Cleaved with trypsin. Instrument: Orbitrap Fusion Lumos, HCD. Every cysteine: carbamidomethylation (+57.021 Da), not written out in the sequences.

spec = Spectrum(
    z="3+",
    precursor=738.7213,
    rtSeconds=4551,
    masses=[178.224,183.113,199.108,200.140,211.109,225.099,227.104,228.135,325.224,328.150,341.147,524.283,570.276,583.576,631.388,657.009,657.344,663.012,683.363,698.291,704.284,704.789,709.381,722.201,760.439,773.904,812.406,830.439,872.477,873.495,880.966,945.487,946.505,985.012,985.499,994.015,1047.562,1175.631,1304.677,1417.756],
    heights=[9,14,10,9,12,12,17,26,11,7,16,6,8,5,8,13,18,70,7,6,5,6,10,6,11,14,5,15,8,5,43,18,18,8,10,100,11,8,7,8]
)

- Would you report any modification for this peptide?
  The answer is no.

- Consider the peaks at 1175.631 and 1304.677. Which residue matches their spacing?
  With a residue mass of 129.043, glutamate (E) matches the gap of 129.046.

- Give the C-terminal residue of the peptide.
  Lysine (K).

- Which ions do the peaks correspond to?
  631.39 = y5+, 760.44 = y6+, 946.51 = y7+, 1047.56 = y8+, 524.28 = y8++, 1175.63 = y9+, 1304.68 = y10+, 1417.76 = y11+, 709.38 = y11++, 773.90 = y12++, 830.44 = y13++, 880.97 = y14++, 945.49 = y15++, 994.02 = y16++, 663.01 = y16+++, 228.14 = b2+, 985.01 = y16-H2O++, 985.50 = y16-NH3++, 211.11 = b2-NH3+, 200.14 = a2+, 199.11 = int PE-CO, 227.10 = int PE, 328.15 = int PET, 341.15 = int NPE, 570.28 = int PETLE, 683.36 = int PETLEL

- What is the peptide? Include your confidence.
  LNPETLELEQTWETNIRK (very high)